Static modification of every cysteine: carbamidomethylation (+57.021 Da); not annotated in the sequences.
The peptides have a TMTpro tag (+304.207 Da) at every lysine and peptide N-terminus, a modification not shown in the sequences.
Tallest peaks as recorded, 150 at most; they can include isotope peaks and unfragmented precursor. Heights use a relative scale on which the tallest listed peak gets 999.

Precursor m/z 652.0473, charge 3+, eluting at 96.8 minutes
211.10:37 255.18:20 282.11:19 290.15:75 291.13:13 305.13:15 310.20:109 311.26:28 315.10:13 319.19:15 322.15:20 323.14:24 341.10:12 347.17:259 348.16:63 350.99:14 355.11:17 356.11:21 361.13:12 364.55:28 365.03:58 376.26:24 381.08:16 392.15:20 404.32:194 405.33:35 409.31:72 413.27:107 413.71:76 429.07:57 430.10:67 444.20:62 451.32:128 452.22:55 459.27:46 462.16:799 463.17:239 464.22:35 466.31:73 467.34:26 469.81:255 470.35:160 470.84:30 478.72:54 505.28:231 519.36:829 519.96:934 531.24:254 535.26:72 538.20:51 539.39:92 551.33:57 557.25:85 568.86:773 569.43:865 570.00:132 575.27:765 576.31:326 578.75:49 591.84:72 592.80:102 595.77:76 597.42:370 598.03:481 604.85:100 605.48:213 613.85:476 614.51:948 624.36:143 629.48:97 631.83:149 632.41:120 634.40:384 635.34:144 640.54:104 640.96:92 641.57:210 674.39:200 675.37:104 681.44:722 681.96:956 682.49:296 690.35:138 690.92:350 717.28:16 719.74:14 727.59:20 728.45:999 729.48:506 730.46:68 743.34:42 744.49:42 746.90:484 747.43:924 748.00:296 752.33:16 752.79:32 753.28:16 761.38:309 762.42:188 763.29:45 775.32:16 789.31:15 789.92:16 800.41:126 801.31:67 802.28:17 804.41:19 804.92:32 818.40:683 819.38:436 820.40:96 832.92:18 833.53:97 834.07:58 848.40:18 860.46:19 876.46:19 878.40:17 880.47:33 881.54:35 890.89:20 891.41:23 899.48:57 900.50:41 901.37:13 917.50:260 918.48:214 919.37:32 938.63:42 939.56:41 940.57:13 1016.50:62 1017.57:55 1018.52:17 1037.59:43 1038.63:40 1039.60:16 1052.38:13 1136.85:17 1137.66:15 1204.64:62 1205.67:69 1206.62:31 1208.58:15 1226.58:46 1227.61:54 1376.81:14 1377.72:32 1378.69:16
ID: VPAGVPLVVGSVLDGDR [secure, 99%]
PTMs: only the fixed ones
Calculated mass: 1953.1220 Da
Precursor mass error: -1.0 ppm
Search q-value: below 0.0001
Protein match: UDP-glucose 4-epimerase (KY5_3152, A0A291Q8P1)
Location: 41-57
Taxon: Streptomyces formicae
Assignments: y2 at 290.15, y3 at 347.17, a1 at 376.26, b1 at 404.32, b1 13C at 405.33, b6(2+) at 413.27, y4-H2O at 444.20, y9(2+) at 459.27, y4 at 462.16, y4 13C at 463.17, b7(2+) at 469.81, b8(2+) at 519.36, y5-H2O at 557.25, b9(2+) at 568.86, y5 at 575.27, y5 13C at 576.31, b10(2+) at 597.42, y12-H2O(2+) at 604.85, y12(2+) at 613.85, b4 at 629.48, b11-H2O(2+) at 631.83, b11(2+) at 640.96, y6 at 674.39, y6 13C at 675.37, b12-H2O(2+) at 681.44, b12(2+) at 690.92, b5 at 728.45, b5 13C at 729.48, y7-H2O at 743.34, b13(2+) at 747.43, y7 at 761.38, y7 13C at 762.42, y8-H2O at 800.41, y8-H2O 13C at 801.31, y8 at 818.40, y8 13C at 819.38, b16-H2O(2+) at 881.54, y9-H2O at 899.48, y9-H2O 13C at 900.50, y9 at 917.50, b7 at 938.63, y10 at 1016.50, b8 at 1037.59, y12 at 1226.58

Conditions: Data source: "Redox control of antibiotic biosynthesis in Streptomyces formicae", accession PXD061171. Species: Streptomyces formicae. Sample details: material: whole-cell biomass; medium: SFM agar; time: 5 days growth. Digested with trypsin. Fragmentation: CID; instrument: Orbitrap Eclipse. Fragment masses are of low resolution, good to about 0.5 m/z.